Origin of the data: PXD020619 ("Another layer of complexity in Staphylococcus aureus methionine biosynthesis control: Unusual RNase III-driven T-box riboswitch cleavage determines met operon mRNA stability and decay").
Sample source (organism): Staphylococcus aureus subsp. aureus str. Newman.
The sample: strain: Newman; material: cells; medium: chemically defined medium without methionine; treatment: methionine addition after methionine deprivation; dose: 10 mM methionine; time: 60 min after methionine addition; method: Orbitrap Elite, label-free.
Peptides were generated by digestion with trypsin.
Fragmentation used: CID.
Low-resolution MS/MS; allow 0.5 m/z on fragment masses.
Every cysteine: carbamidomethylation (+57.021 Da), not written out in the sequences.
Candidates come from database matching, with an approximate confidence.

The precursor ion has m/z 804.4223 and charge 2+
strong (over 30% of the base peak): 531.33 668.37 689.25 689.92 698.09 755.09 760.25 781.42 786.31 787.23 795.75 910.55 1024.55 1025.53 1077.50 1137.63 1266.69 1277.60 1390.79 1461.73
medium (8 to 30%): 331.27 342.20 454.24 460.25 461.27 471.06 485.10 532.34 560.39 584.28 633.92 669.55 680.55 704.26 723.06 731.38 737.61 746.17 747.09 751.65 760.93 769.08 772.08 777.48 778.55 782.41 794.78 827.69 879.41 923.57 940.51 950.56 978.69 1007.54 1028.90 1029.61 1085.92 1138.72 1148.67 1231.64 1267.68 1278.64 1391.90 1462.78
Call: VNQELNELHAEIAK (99%)
Modifications: none
Calculated mass: 1606.8315 Da
Matched intensity: 63%
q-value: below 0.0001
Peak labels:
331.27 y3+ +IAK
460.25 y4+ +E
531.33 y5+ +A
668.37 y6+ +H
781.42 y7+ +L
910.55 y8+ +E
1024.55 y9+ +N
1137.63 y10+ +L
1266.69 y11+ +E
633.92 y11++
698.09 y12++ +Q
755.09 y13++ +N
342.20 b3+ +VNQ
584.28 b5+ +EL
940.51 b8+ +NEL
1077.50 b9+ +H
1148.67 b10+ +A
1277.60 b11+ +E
1390.79 b12+ +I
1461.73 b13+ +A
731.38 b13++
1007.54 y9-NH3+
454.24 b4-NH3+
795.75 precursor-H2O++
532.34 y5+ iso1
669.55 y6+ iso1
782.41 y7+ iso1
1025.53 y9+ iso1
1138.72 y10+ iso1
1267.68 y11+ iso1
1278.64 b11+ iso1
1391.90 b12+ iso1
1462.78 b13+ iso1